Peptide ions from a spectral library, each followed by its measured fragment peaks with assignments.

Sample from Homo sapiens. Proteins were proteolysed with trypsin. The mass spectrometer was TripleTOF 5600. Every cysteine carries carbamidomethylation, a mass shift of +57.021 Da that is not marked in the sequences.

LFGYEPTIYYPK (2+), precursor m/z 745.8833
233.167|100 (a2+)
120.080|47 (imm(F))
881.497|47
136.076|44 (imm(Y))
1230.612|43 (y10+)
221.095|39
862.383|38
244.168|34 (y2+)
1231.597|34
147.113|31 (y1+)
453.246|31
86.099|31 (imm(L/I))
881.447|30
1010.517|30 (y8+)
610.315|28
350.146|27
261.159|27 (b2+)
408.196|27
312.184|26
193.102|26
882.475|26
1230.563|24
863.414|22
570.290|22 (y4+)
294.184|21
293.124|21
318.180|21 (b3+)
736.293|21
784.427|21 (y6+)
952.445|21
987.455|21
1011.549|21
273.165|18
361.179|18
129.103|17 (y1-H2O+)
340.159|17
384.150|17
445.201|17
1230.667|17
1045.564|15
620.304|14
512.273|14
528.263|14
669.320|14
807.372|14
865.450|14
586.276|13
644.307|13
497.239|13
525.215|13
545.318|13
612.260|13
615.262|13
643.326|13
824.412|13
844.461|13
864.399|13
961.407|13
1377.686|13 (y11+)
1108.467|9
1213.597|9 (y10-NH3+)
1291.596|9
Conf.: confident

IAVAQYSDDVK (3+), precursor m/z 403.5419
563.276|100 (y5+)
136.076|49 (imm(Y))
185.126|42 (b2+)
86.095|40 (imm(L/I))
476.235|36 (y4+)
726.338|36 (y6+)
563.250|33
129.101|33
318.090|32
84.043|31
246.183|29 (y2+)
284.201|28 (b3+)
120.081|28
246.173|27
473.309|25
355.236|24 (b4+)
301.177|23
318.103|21
233.165|21
708.316|20 (y6-H2O+)
726.308|17
574.336|17
925.440|17 (y8+)
264.116|16
171.136|16
538.266|16
372.264|16
292.109|15
361.221|15
200.108|15
147.114|14 (y1+)
370.209|14 (internal-AVAQ)
242.148|14
299.173|14 (internal-VAQ)
110.068|13
143.120|13
157.135|13 (a2+)
175.116|13
466.268|13 (b5-NH3+)
483.301|13 (b5+)
819.357|13
414.264|12
187.142|12
246.196|12
239.176|12
417.215|12
620.382|12
837.376|12 (y7-NH3+)
545.248|11 (y5-H2O+)
361.200|11
545.314|11
476.215|11
649.379|10
256.159|10
327.242|10 (a4+)
387.165|10
318.150|10
282.148|10
278.117|9
110.076|9
476.259|9
Conf.: confident

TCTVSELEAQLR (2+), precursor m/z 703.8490
694.357|100
945.483|69
1145.603|63 (y10+)
946.508|58
1145.631|53
945.533|53
743.895|53
86.094|50 (imm(L/I))
858.491|50
694.868|50
899.467|48
729.428|46 (y6+)
651.324|45
1034.556|45
262.084|43 (b2+)
945.513|43 (y8+)
1388.714|43
1044.594|40
1145.666|40
487.305|40 (y4+)
345.133|39
354.181|38
175.121|37 (y1+)
872.340|35
1105.555|35
616.340|35 (y5+)
1045.566|34
254.106|30
215.135|30
283.140|30
898.484|30
1044.538|30
444.191|30 (b4-H2O+)
1110.618|30
656.298|27
363.129|25 (b3+)
1145.562|24
312.174|23
612.250|23
110.068|23
275.088|23
1034.526|23
827.402|22
463.239|22
316.122|22
101.071|22 (imm(Q))
897.484|22
1387.740|22
698.337|21
564.314|21 (y10-H2O++)
1212.570|21
119.081|20
728.327|20
527.274|20
243.138|20
1295.593|19
234.090|18 (a2+)
486.208|18
272.130|18
470.235|18
1027.473|18
810.386|18
1111.602|18
271.178|18 (y2-NH3+)
Conf.: confident